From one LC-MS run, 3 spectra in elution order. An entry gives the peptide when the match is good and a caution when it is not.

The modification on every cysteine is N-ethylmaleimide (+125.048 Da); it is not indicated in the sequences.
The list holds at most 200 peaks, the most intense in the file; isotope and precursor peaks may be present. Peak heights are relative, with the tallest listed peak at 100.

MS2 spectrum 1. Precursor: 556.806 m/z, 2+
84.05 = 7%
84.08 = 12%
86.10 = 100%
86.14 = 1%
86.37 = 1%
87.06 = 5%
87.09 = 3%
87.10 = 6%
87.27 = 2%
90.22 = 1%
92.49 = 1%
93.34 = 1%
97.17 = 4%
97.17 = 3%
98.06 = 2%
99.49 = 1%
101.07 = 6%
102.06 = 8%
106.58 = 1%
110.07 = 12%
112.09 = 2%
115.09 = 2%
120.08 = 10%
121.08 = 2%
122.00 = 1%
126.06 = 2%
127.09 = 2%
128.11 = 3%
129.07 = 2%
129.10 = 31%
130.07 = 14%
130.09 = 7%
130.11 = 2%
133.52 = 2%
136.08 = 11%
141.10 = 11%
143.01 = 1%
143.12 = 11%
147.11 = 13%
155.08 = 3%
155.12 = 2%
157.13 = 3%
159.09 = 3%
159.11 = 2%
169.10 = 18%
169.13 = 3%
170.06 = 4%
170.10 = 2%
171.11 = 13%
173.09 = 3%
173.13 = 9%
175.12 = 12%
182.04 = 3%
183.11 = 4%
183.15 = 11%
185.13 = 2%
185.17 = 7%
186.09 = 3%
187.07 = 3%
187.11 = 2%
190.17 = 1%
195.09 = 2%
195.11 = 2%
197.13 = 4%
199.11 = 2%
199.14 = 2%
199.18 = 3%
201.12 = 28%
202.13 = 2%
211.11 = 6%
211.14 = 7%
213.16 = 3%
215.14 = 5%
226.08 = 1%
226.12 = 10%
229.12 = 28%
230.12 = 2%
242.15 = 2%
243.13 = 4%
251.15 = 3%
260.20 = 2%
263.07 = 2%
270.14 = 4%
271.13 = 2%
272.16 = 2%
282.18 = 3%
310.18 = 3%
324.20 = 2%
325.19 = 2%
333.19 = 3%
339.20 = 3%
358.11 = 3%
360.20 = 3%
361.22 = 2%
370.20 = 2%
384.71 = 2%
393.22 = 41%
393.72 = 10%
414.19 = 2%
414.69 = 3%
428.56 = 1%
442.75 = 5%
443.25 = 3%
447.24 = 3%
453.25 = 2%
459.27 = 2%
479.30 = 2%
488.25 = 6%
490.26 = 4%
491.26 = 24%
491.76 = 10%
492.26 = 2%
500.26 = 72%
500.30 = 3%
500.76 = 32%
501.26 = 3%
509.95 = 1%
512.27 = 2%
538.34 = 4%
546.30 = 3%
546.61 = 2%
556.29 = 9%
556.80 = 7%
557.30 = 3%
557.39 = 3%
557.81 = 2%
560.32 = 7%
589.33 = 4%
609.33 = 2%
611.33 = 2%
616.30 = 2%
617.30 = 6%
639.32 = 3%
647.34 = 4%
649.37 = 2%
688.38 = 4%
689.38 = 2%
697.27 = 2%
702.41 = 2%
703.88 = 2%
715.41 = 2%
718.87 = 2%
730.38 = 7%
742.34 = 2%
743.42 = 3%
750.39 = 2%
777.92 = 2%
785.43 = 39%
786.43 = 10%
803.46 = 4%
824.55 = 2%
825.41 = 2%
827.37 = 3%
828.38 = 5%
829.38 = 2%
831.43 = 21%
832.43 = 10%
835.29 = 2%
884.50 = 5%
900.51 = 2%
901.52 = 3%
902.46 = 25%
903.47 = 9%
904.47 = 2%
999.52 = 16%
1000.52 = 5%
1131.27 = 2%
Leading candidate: IPATIECLK
Estimated probability: 99%
Could also be: none
Mods: only the fixed ones
Explained intensity: 44%
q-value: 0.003
Taxon: Drosophila melanogaster
Annotated peaks: 147.11 y1 | 260.20 y2 | 488.25 y3 | 617.30 y4 | 730.38 y5 | 831.43 y6 | 902.46 y7 | 999.52 y8 | 500.26 y8++ | 211.14 b2 | 282.18 b3 | 129.10 y1-H2O | 130.09 y1-NH3 | 491.26 y8-H2O++ | 183.15 a2 | 556.80 precursor++ | 270.14 int PAT | 512.27 int PATIE | 84.05 immonium E-H2O | 84.08 immonium K-NH3 | 86.10 immonium L/I | 102.06 immonium E | 130.11 y1-H2O iso1 | 491.76 y8-H2O++ iso1 | 492.26 y8-H2O++ iso2 | 500.76 y8++ iso1 | 501.26 y8++ iso2 | 832.43 y6 iso1 | 903.47 y7 iso1 | 904.47 y7 iso2 | 1000.52 y8 iso1

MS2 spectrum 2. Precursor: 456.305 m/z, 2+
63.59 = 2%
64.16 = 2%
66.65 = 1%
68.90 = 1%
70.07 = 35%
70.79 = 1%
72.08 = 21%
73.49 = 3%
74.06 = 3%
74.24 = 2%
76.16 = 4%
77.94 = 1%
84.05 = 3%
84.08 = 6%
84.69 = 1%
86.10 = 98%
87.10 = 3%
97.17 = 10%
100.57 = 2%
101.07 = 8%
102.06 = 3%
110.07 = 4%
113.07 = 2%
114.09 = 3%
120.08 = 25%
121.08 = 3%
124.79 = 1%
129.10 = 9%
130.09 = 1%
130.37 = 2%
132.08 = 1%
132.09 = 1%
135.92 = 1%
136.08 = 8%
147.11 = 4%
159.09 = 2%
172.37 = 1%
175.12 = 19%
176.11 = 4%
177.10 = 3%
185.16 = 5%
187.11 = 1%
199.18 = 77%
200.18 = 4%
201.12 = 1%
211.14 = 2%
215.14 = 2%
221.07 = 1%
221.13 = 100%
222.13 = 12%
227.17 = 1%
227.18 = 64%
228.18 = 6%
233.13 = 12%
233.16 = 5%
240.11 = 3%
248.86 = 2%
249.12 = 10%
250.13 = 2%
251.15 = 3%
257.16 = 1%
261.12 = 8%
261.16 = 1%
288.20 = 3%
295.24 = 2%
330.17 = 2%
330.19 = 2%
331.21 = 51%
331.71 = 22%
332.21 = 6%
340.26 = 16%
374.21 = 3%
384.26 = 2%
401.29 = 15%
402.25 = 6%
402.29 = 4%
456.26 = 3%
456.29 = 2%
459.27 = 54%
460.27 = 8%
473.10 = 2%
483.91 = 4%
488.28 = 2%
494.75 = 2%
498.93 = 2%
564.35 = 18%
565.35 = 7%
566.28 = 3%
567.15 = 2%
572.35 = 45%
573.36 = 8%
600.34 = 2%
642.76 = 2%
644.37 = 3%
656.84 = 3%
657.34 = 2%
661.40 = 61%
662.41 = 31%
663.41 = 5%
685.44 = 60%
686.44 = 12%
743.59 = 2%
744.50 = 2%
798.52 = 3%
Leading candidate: LLLLGGAVR
Estimated probability: 90%
Could also be: none
Mods: none
Explained intensity: 46%
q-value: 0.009
Taxon: Drosophila melanogaster
Annotated peaks: 175.12 y1 | 402.25 y4 | 459.27 y5 | 572.35 y6 | 685.44 y7 | 798.52 y8 | 227.18 b2 | 340.26 b3 | 257.16 y2-NH3 | 199.18 a2 | 72.08 immonium V | 86.10 immonium L/I | 87.10 immonium L/I iso1 | 200.18 a2 iso1 | 228.18 b2 iso1 | 460.27 y5 iso1 | 573.36 y6 iso1 | 686.44 y7 iso1

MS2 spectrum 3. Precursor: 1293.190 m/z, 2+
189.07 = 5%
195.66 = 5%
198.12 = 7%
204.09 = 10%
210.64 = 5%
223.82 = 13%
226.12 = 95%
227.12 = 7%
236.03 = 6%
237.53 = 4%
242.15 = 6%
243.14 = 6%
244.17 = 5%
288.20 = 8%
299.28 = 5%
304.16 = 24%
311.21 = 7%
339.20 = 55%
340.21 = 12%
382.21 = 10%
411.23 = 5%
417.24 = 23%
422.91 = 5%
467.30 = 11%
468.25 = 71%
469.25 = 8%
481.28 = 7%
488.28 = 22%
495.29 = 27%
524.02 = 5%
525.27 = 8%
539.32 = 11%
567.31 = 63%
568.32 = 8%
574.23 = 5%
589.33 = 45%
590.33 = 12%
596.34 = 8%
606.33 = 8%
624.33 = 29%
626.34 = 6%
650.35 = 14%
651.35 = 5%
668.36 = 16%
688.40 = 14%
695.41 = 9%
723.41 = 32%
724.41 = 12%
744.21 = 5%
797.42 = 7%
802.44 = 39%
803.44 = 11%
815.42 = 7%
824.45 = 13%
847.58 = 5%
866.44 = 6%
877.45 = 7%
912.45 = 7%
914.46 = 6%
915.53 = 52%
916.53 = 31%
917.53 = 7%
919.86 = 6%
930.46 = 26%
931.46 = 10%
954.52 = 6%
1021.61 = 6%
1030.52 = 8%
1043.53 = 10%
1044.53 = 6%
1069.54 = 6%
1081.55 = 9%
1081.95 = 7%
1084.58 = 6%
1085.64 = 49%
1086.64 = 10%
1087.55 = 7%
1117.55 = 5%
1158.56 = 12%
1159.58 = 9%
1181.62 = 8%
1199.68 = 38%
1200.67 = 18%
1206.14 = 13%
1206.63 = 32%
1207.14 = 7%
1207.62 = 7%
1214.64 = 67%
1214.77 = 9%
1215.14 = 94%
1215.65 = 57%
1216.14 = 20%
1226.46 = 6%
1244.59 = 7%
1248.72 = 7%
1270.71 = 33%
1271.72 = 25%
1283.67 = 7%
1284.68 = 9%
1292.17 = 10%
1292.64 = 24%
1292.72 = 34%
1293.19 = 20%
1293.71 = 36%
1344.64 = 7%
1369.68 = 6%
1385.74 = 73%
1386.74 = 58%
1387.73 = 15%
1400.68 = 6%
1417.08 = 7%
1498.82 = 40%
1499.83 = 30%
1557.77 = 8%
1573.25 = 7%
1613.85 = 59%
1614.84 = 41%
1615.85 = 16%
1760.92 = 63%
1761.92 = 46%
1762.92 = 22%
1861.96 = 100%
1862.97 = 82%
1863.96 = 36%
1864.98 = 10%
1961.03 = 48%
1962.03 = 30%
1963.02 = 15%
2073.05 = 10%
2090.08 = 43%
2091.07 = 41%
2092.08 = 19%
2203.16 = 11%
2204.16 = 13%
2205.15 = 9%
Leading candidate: not identified
A peptide near this m/z would explain some peaks: GVPQIEVTFDIDANGILNVTALER (2+, m/z 1292.69): 304.16 y2 | 382.21 b4 | 417.24 y3 | 488.28 y4 | 495.29 b5 | 589.33 y5 | 624.33 b6 | 688.40 y6 | 723.41 b7 | 802.44 y7 | 824.45 b8 | 915.53 y8 | 1085.64 y10 | 1199.68 y11 | 1270.71 y12 | 1385.74 y13 | 1498.82 y14 | 1613.85 y15 | 1760.92 y16 | 1861.96 y17 | 1961.03 y18 | 2090.08 y19 | 2203.16 y20

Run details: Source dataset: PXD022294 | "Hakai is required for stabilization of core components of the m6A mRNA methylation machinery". The sample analysed here came from Drosophila melanogaster. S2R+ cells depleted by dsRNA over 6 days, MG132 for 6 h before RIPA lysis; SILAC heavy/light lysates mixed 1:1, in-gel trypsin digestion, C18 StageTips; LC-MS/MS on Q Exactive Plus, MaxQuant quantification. Conditions of this sample: strain: S2R+; material: cells; genotype: control knockdown (lacZ dsRNA). Proteins were cut into peptides with trypsin. Fragment spectra were generated by HCD and measured on Q Exactive Plus.